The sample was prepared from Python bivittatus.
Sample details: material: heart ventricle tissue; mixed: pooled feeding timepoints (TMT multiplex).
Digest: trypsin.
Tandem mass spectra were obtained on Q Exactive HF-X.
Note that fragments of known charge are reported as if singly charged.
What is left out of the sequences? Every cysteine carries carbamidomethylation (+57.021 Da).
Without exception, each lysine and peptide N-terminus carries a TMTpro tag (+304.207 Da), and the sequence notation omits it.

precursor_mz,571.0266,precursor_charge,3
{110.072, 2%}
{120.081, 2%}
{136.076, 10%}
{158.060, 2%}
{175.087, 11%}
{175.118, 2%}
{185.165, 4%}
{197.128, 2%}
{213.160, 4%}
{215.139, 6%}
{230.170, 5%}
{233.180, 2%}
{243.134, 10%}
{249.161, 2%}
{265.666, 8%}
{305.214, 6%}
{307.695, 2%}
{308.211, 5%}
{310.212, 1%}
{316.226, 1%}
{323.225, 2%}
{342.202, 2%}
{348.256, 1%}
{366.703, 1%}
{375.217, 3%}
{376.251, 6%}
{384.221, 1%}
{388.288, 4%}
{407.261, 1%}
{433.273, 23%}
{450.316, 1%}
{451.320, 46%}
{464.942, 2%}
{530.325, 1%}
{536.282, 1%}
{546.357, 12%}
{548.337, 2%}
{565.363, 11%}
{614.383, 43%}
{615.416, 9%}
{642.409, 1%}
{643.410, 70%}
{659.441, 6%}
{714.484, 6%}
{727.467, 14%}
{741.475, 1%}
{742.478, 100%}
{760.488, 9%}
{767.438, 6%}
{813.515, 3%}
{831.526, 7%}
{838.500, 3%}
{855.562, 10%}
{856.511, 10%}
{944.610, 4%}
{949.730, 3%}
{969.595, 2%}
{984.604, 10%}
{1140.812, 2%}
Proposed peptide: AGPIVIELYK, firm, 99%
Modifications: only the fixed ones | Formula: C69[13C]14H137N13[15N]4O20 | Mass error: +0.2 ppm | Taxon: Python bivittatus | Measured neutral mass: 1710.058 Da
Labelled peaks:
451.320	y(1)
614.383	y(2)
307.695	y(2)++
727.467	y(3)
856.511	y(4)
969.595	y(5)
376.251	b(1)
433.273	b(2)
530.325	b(3)
643.410	b(4)
742.478	b(5)
855.562	b(6)
984.604	b(7)
838.500	y(4)-H2O
348.256	a(1)
615.416	a(4)
714.484	a(5)
185.165	int(IV-CO)
213.160	int(IV)
215.139	int(IE-CO)
243.134	int(IE)
310.212	int(PIV)
342.202	int(VIE)
136.076	Y immonium
305.214	intact tag